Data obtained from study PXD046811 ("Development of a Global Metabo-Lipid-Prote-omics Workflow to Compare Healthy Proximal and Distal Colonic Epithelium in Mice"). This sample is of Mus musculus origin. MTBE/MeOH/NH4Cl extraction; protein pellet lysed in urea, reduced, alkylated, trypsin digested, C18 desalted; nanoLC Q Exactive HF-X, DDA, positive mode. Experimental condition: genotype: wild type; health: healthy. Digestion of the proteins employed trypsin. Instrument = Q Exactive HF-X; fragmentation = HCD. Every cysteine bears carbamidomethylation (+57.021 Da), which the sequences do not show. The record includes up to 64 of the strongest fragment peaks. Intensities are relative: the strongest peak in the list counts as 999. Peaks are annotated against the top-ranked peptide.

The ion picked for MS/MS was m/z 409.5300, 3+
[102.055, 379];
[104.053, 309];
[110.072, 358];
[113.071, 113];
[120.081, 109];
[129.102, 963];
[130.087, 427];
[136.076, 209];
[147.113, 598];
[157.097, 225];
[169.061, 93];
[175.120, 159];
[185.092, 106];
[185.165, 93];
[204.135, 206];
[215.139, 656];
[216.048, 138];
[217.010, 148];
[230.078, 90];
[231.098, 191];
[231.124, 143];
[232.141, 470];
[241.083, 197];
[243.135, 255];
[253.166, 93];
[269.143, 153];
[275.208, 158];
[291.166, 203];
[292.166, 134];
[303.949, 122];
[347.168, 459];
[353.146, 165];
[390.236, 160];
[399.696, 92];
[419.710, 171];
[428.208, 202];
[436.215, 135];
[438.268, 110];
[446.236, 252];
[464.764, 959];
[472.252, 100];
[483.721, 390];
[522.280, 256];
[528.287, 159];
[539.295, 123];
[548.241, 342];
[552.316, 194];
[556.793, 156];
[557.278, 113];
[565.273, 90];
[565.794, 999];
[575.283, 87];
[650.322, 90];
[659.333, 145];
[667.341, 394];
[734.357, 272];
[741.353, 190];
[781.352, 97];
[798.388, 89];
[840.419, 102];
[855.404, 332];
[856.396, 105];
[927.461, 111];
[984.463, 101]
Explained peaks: Imm-E (102.055), Imm-H (110.072), b2-NH3 (169.061), y1 (175.120), y2 (232.141), y3 (347.168), y4 (446.236), b5-NH3 (548.241), b5 (565.273), y5 (575.283), b7 (781.352)
Rank 1: GQHELSEVDGR (almost certain)
Elemental formula: C49H79N17O20
Error: -0.5 ppm
Intensity explained: 18%
Bond coverage: 6 of 10
Measured neutral mass: 1225.568 Da
Order not shown by the fragments: G1-L5